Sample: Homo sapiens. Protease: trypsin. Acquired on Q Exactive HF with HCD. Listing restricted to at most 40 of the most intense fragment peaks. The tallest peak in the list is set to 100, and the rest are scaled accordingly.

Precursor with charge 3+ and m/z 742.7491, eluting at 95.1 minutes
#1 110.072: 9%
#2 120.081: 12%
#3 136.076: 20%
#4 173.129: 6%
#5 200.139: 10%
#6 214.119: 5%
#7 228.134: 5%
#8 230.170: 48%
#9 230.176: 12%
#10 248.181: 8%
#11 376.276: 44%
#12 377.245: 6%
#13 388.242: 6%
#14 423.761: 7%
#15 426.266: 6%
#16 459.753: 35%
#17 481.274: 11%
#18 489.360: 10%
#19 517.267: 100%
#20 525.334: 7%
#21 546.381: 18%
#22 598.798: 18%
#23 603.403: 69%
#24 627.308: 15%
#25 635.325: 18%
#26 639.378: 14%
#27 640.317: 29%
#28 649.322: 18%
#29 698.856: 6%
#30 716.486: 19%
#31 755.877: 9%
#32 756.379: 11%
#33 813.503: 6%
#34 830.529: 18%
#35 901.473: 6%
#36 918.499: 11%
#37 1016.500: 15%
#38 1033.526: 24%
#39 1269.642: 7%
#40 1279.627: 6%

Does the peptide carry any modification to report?
Yes; a TMT 6/10/11-plex tag on the N-terminus and a TMT 6/10/11-plex tag on K16.

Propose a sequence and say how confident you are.
1) [+229.1629]-GRVNFDDYTVNLGGLK[+229.1629] (very strong, 99%)

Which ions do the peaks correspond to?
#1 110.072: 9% [?]
#2 120.081: 12% [Imm-F]
#3 136.076: 20% [Imm-Y]
#4 173.129: 6% [?]
#5 200.139: 10% [internal NL-CO]
#6 214.119: 5% [internal VN]
#7 228.134: 5% [internal NL]
#8 230.170: 48% [tag ion]
#9 230.176: 12% [?]
#10 248.181: 8% [?]
#11 376.276: 44% [y1]
#12 377.245: 6% [?]
#13 388.242: 6% [?]
#14 423.761: 7% [?]
#15 426.266: 6% [b2-NH3]
#16 459.753: 35% [b6 2+]
#17 481.274: 11% [?]
#18 489.360: 10% [y2]
#19 517.267: 100% [b7 2+]
#20 525.334: 7% [b3-NH3]
#21 546.381: 18% [y3]
#22 598.798: 18% [b8 2+]
#23 603.403: 69% [y4]
#24 627.308: 15% [?]
#25 635.325: 18% [?]
#26 639.378: 14% [b4-NH3]
#27 640.317: 29% [b9-H2O 2+]
#28 649.322: 18% [b9 2+]
#29 698.856: 6% [b10 2+]
#30 716.486: 19% [y5]
#31 755.877: 9% [b11 2+]
#32 756.379: 11% [b11 2+ isotope]
#33 813.503: 6% [y6-NH3]
#34 830.529: 18% [y6]
#35 901.473: 6% [b6-NH3]
#36 918.499: 11% [b6]
#37 1016.500: 15% [b7-NH3]
#38 1033.526: 24% [b7]
#39 1269.642: 7% [?]
#40 1279.627: 6% [b9-H2O]

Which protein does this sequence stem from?
Glutamine--fructose-6-phosphate aminotransferase [isomerizing] 1 (GFPT1, Q06210), residues 360 to 375.

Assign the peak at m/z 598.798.
The annotation at m/z 598.798 is b8 2+, which stands for the first 8 residues (GRVNFDDY), charge 2+.